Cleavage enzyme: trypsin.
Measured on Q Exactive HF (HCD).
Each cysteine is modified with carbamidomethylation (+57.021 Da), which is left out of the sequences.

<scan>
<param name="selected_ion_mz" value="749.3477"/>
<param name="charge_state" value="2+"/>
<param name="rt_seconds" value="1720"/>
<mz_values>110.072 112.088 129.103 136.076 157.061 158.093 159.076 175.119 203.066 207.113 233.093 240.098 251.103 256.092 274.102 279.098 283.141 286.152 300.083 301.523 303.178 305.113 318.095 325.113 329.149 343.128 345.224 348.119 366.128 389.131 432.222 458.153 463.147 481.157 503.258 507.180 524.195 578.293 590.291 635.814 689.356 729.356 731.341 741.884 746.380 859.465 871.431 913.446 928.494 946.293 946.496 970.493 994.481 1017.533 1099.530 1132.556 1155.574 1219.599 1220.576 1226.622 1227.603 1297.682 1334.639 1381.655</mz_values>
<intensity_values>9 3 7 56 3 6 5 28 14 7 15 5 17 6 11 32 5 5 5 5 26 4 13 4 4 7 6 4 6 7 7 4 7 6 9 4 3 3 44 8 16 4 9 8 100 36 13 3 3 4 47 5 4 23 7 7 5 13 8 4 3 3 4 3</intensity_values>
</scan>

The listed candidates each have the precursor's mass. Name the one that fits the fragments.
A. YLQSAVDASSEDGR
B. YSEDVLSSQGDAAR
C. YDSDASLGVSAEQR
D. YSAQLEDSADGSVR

C (YDSDASLGVSAEQR). b and y ions matched in the spectrum: 2 for A, 4 for B, 15 for C and 3 for D.

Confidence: 99%
Fragment matches: 175.119 is y1, 303.178 is y2, 432.222 is y3, 503.258 is y4, 590.291 is y5, 689.356 is y6, 746.380 is y7, 859.465 is y8, 946.496 is y9, 1017.533 is y10, 1132.556 is y11, 1219.599 is y12, 279.098 is b2, 366.128 is b3, 481.157 is b4, 158.093 is y1-NH3, 286.152 is y2-NH3, 729.356 is y7-NH3, 928.494 is y9-H2O, 348.119 is b3-H2O, 463.147 is b4-H2O, 251.103 is a2, 159.076 is internal-AS, 203.066 is internal-DS, 256.092 is internal-SDA-H2O, 274.102 is internal-SDA, 300.083 is internal-DSD-H2O, 318.095 is internal-DSD, 389.131 is internal-DSDA, 112.088 is immonium R-NH3, 136.076 is immonium Y